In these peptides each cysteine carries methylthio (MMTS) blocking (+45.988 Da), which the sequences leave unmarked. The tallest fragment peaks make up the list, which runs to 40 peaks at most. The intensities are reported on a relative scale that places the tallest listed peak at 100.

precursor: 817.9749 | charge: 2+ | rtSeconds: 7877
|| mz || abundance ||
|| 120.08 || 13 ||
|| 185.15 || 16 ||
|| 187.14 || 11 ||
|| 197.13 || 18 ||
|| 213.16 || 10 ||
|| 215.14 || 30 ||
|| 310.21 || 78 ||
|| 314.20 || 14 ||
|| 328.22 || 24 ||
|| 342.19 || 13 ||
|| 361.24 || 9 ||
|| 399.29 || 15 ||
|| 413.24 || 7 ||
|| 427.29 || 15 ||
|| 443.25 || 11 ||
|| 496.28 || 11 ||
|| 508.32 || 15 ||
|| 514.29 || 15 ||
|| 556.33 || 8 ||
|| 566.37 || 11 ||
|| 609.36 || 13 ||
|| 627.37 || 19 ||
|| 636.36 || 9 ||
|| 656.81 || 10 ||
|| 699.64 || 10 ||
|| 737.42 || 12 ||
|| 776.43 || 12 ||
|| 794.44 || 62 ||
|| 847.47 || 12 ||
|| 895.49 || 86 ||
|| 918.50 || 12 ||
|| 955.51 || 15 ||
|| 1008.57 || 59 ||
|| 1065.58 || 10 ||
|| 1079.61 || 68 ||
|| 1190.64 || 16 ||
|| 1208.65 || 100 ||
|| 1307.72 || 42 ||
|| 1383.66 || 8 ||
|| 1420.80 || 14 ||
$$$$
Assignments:
120.08  immonium F
187.14  a2
197.13  b2-H2O
213.16  internal LV
215.14  b2
310.21  b3-H2O
328.22  b3
361.24  y3
399.29  a4
413.24  internal LVEA
427.29  b4
443.25  internal TLVE
496.28  y9-NH3(2+)
508.32  y4
556.33  b5
609.36  b6-H2O
627.37  b6
737.42  y6
776.43  y7-H2O
794.44  y7
895.49  y8
1008.57  y9
1079.61  y10
1190.64  y11-H2O
1208.65  y11
1307.72  y12
1420.80  y13
Top candidate: ITLVEALTGTQFTLK (confidence 0.99)
Molecular formula: C75H127N17O23; Mass error: +3.8 ppm; Intensity explained: 83%; Backbone bonds with an ion: 10 of 14; Measured neutral mass: 1633.935 Da; Order not fixed by the main ion series: I1-T2, T10-Q11, T13-K15

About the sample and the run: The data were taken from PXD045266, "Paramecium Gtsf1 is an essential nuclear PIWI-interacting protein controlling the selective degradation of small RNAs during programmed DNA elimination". Taxonomy: Paramecium triaurelia. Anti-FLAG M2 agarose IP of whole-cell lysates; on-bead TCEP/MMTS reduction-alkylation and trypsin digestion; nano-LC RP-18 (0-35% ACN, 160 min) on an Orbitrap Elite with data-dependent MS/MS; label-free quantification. Experimental condition: strain: 51; material: whole cells; time: about 1.5 h before onset of autogamy; extract: anti-FLAG immunoprecipitation. The digesting enzyme was trypsin. Which instrument? LTQ Orbitrap Elite.